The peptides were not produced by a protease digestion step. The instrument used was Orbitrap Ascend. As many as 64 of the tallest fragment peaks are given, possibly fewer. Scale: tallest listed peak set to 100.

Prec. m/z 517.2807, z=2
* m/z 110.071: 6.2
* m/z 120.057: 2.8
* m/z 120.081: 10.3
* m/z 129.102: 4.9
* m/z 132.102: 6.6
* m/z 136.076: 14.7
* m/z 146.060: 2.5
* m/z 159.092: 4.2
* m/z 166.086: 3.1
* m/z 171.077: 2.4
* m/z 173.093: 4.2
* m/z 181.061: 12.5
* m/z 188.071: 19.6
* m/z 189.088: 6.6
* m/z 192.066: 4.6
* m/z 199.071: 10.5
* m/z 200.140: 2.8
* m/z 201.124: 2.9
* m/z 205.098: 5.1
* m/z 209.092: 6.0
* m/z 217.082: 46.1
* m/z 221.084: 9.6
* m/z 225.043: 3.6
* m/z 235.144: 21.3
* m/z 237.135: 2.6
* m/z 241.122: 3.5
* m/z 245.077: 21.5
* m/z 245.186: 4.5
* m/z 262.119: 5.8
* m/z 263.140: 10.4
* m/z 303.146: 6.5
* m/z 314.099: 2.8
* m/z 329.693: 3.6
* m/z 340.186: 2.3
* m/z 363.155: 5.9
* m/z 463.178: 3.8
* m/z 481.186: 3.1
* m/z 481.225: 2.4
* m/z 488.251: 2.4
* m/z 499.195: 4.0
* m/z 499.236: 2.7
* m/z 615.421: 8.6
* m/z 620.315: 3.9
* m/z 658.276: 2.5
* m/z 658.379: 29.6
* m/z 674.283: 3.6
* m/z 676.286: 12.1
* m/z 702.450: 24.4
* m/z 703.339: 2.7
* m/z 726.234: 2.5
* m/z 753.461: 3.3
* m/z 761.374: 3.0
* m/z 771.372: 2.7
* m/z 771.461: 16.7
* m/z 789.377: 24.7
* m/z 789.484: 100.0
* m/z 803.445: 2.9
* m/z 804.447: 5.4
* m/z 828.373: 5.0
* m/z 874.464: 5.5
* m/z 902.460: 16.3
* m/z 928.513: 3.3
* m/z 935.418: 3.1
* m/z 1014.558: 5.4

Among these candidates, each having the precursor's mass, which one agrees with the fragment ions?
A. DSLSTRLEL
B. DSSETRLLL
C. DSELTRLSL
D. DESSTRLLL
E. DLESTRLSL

(D)
Matched b and y ions: 2 for A, 6 for B, 3 for C, 9 for D and 2 for E.

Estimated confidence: near certain
Ions assigned: [(132.102, "y1"), (171.077, "internal-ST-H2O"), (189.088, "internal-ST"), (217.082, "a2"), (245.077, "b2"), (245.186, "y2"), (314.099, "b3-H2O"), (615.421, "y5"), (658.276, "b6-H2O"), (676.286, "b6"), (702.450, "y6"), (771.372, "b7-H2O"), (789.377, "b7"), (789.484, "y7"), (874.464, "a8"), (902.460, "b8")]